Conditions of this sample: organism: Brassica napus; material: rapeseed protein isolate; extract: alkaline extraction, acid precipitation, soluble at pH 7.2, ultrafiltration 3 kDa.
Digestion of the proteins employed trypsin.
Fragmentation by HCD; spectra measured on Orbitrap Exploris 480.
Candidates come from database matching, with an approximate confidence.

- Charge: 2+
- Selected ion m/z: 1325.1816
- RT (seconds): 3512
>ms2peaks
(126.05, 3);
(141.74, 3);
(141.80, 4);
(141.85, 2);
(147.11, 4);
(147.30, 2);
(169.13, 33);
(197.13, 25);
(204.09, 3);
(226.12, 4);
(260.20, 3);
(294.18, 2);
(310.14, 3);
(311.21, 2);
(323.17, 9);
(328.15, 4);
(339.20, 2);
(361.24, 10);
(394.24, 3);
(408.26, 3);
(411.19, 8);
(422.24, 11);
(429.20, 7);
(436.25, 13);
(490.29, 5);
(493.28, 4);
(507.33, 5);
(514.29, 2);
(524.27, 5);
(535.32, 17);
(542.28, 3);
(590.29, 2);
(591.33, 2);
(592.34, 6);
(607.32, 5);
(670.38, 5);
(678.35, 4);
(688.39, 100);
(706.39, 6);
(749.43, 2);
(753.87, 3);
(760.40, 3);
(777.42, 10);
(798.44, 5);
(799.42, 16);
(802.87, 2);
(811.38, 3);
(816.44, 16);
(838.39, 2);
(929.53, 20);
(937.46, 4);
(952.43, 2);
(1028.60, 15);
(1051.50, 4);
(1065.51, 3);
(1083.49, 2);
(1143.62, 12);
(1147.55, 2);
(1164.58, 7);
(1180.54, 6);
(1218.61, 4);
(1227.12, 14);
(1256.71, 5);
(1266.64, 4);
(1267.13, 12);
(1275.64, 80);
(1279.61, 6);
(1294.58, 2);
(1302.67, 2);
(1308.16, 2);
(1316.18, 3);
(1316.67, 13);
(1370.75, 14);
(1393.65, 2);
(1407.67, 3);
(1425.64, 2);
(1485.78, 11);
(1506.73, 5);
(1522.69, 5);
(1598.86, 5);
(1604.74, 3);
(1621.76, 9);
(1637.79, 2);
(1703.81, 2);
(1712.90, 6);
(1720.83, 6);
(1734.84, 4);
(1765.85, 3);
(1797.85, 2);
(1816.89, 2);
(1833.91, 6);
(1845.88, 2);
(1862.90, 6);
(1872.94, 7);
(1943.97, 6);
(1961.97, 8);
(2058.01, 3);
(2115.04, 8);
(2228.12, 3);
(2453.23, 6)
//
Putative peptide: VPPQLGNAC[Carbamidomethyl]NLDNLDVLQPTETIK 0.50 or VPPQIGNAC[Carbamidomethyl]NLDNLDVLQPTETIK 0.50
Leucine and isoleucine cannot be told apart here.
Marked peaks, taking the likeliest candidate: 147.11 = y1; 169.13 = a2; 197.13 = b2; 226.12 = internal PQ; 260.20 = y2; 294.18 = b3; 310.14 = internal PTE-18; 323.17 = internal PPQ; 328.15 = internal PTE; 339.20 = internal PQL; 361.24 = y3; 394.24 = a4; 422.24 = b4; 429.20 = internal PTET; 436.25 = internal PPQL; 490.29 = y4; 493.28 = internal PPQLG; 507.33 = a5; 535.32 = b5; 542.28 = internal PTETI; 591.33 = y5; 592.34 = b6; 607.32 = internal PPQLGN; 670.38 = y6-18; 688.39 = y6; 706.39 = b7; 749.43 = a8; 760.40 = b8-17; 777.42 = b8; 798.44 = y7-18; 799.42 = y7-17; 816.44 = y7; 929.53 = y8; 937.46 = b9; 1028.60 = y9; 1051.50 = b10; 1143.62 = y10; 1147.55 = b11-17; 1164.58 = b11; 1218.61 = y22-17^2+; 1227.12 = y22^2+; 1256.71 = y11; 1266.64 = y23-18^2+; 1267.13 = y23-17^2+; 1275.64 = y23^2+; 1279.61 = b12; 1316.18 = p-18^2+; 1316.67 = p-17^2+; 1370.75 = y12; 1393.65 = b13; 1485.78 = y13; 1506.73 = b14; 1598.86 = y14; 1604.74 = b15-17; 1621.76 = b15; 1703.81 = b16-17; 1712.90 = y15; 1720.83 = b16; 1816.89 = b17-17; 1833.91 = b17; 1872.94 = y16; 1943.97 = y17; 1961.97 = b18; 2058.01 = y18; 2115.04 = y19; 2228.12 = y20; 2453.23 = y22